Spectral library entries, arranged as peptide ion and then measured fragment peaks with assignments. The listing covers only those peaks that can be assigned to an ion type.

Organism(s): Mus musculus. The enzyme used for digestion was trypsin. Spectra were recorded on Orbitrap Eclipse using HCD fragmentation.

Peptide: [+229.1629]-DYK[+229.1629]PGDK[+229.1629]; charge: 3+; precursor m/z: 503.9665
645.376(56.3) (y4)
627.366(2.6) (y4-H2O)
583.352(8.4) (y6++)
567.813(9.1) (b6++)
548.324(7.7) (y3)
508.260(14.4) (b2)
501.821(3.7) (y5++)
491.302(3.4) (y2)
480.265(10.6) (a2)
433.262(5.9) (b3++)
376.276(37.5) (y1)
345.197(33.1) (b1)
317.202(2.9) (a1)
230.170(100.0) (intact tag)
136.076(3.2) (imm. Y)
Estimated probability: 99%

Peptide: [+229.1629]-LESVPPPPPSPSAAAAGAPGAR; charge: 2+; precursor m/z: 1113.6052
1568.816(9.3) (y18)
1472.766(17.8) (y17 iso1)
1471.764(10.0) (y17)
1375.714(23.9) (y16 iso1)
1374.711(16.0) (y16)
1358.688(5.6) (y16-NH3 iso1)
1357.695(4.5) (y16-NH3)
1278.661(22.1) (y15 iso1)
1277.659(15.8) (y15)
1261.635(6.2) (y15-NH3 iso1)
1260.639(6.1) (y15-NH3)
1181.609(19.0) (y14 iso1)
1180.606(18.9) (y14)
1083.554(7.9) (y13)
996.522(17.2) (y12)
899.467(5.0) (y11)
812.437(4.7) (y10)
741.400(8.3) (y9)
670.364(6.4) (y8)
658.397(16.4) (b4)
640.386(8.2) (b4-H2O)
639.835(18.7) (y15++ iso1)
639.333(14.6) (y15++)
630.402(30.2) (a4)
599.325(7.4) (y7)
559.329(100.0) (b3)
541.318(22.1) (b3-H2O)
537.267(4.4) (int PPSPSA)
531.334(41.7) (a3)
528.288(6.7) (y6)
472.297(92.3) (b2)
444.302(23.0) (a2)
400.230(14.1) (y4)
398.203(4.2) (int PSAAA)
383.204(21.4) (y4-NH3)
379.198(9.3) (int PPPS)
343.254(37.2) (b1)
327.166(7.0) (int PSAA)
315.259(26.1) (a1)
282.145(13.4) (int PPS)
256.129(4.4) (int PSA)
238.118(5.4) (int PSA-H2O)
230.170(82.5) (intact tag)
226.118(6.0) (int GAP)
195.113(18.9) (int PP)
185.092(5.8) (int PS)
175.119(10.2) (y1)
167.118(11.5) (int PP-CO)
157.097(4.2) (int PS-CO)
Estimated probability: 99%

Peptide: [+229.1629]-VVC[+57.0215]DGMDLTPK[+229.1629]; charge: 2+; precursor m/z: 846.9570
1220.584(4.3) (b9)
1202.573(2.6) (b9-H2O)
1192.589(2.0) (a9)
1119.537(7.0) (b8)
1091.541(2.2) (a8)
1006.452(36.4) (b7)
990.548(3.4) (y7)
891.426(4.5) (b6)
863.431(4.3) (a6)
802.486(2.3) (y5)
760.386(8.6) (b5)
703.365(20.7) (b4)
687.460(7.0) (y4)
588.338(4.1) (b3)
574.376(6.6) (y3)
560.343(3.0) (a3)
473.328(61.7) (y2)
428.307(15.8) (b2)
400.312(4.9) (a2)
376.276(22.8) (y1)
333.086(5.4) (int C[+57.0215]DG)
329.238(38.0) (b1)
304.096(2.3) (int DGM)
301.244(27.3) (a1)
276.065(3.1) (int C[+57.0215]D)
230.170(100.0) (intact tag)
Estimated probability: 99%

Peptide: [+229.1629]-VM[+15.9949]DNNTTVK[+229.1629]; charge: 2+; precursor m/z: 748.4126
1103.587(4.1) (y8-CH4SO)
1056.549(2.1) (b8-CH4SO)
1020.549(1.7) (y7)
957.482(4.3) (b7-CH4SO)
905.524(3.8) (y6)
856.435(3.8) (b6-CH4SO)
791.482(2.3) (y5)
755.388(6.2) (b5-CH4SO)
716.413(7.5) (p-CH4SO++)
677.439(4.2) (y4)
641.345(4.6) (b4-CH4SO)
591.300(1.6) (b3)
576.391(10.0) (y3)
527.302(17.7) (b3-CH4SO)
475.344(11.9) (y2)
412.275(4.8) (b2-CH4SO)
376.275(28.7) (y1)
329.238(18.3) (b1)
301.243(53.0) (a1)
230.170(100.0) (intact tag)
Estimated probability: 99%